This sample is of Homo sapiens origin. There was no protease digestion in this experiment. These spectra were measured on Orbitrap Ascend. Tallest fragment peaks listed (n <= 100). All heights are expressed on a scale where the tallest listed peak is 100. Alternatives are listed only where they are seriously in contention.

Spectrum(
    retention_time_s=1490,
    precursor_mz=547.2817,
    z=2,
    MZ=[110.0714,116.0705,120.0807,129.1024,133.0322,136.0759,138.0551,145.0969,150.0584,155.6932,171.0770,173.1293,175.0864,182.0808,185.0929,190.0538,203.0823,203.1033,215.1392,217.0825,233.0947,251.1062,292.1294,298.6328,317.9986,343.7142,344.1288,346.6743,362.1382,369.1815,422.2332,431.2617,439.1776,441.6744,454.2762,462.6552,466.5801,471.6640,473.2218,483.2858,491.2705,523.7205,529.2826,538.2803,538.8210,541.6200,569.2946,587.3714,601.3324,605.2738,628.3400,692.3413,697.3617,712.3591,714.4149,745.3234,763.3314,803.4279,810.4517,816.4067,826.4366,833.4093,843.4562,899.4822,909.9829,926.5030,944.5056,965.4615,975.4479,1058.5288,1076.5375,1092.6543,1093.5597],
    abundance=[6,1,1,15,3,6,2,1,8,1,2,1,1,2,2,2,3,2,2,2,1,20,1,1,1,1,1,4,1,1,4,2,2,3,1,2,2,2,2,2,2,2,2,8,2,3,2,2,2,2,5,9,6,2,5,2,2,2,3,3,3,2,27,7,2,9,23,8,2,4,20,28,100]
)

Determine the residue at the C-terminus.
Methionine, i.e. M.

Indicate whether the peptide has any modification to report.
No modifications to list.

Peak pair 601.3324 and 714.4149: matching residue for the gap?
gap=113.0825; residue=leucine or isoleucine (L/I); residue mass=113.0841

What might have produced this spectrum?
KSKQELETM (confident)

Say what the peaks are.
precursor 1093.5597 | b7 843.4562 | b8 944.5056 | y2 251.1062 | b8-H2O 926.5030 | y1 150.0584 | y8 965.4615 | precursor-H2O++ 538.2803 | b6 714.4149 | b7++ 422.2332 | b7-NH3 826.4366 | b5 601.3324 | int ELET 473.2218 | y3-H2O 362.1382 | b4-H2O 454.2762 | y2-H2O 233.0947

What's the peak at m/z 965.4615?
The m/z 965.4615 peak is y8, meaning the last 8 residues (SKQELETM), charge 1+.